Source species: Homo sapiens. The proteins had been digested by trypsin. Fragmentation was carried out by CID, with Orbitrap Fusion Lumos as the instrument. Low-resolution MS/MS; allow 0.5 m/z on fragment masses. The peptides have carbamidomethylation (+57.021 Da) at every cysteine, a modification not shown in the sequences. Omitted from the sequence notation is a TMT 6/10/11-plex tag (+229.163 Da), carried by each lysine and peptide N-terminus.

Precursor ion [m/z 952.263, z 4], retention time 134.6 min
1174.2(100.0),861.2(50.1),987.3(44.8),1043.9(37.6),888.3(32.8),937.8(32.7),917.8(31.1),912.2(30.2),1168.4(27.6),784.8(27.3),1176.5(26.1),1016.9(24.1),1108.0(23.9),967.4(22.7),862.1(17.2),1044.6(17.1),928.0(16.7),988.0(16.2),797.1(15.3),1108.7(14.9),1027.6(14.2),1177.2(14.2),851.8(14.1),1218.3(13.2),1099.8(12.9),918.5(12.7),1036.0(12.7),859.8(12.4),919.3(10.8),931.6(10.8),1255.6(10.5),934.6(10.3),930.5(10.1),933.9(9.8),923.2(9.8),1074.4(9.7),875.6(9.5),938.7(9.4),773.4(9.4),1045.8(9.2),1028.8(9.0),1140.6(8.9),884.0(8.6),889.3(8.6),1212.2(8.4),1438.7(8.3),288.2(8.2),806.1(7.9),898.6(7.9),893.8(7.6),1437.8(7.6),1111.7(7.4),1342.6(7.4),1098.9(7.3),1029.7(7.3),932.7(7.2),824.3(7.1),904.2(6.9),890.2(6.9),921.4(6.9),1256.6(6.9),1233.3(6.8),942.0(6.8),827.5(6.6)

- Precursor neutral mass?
  Neutral mass = 4 × (m/z − 1.00728) = 3805.023 Da.

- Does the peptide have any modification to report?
  None.

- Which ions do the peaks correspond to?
  288.2 y2 +IR
773.4 y11++
824.3 y12++ +T
859.8 y13++ +A
888.3 y14++ +G
937.8 y15++ +V
987.3 y16++ +V
1043.9 y17++ +L
1108.0 y18++ +Q
1176.5 y19++ +H
784.8 y19+++
827.5 b5
898.6 b6 +A
1027.6 b7 +E
1140.6 b8 +I
1255.6 b9 +D
1342.6 b10 +S
797.1 b12++ +IH
861.2 b13++ +Q
917.8 b14++ +L
967.4 b15++ +V
1016.9 b16++ +V
1437.8 b11-H2O
1438.7 b11-NH3
1036.0 b17-H2O++
1028.8 b7 isotope
1256.6 b9 isotope

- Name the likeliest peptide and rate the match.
  VLQQEAEIDSIHQLVVGATENIKEGNEDIR
Confidence: 99%

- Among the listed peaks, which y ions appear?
  y2, y11, y12, y13, y14, y15, y16, y17, y18 and y19.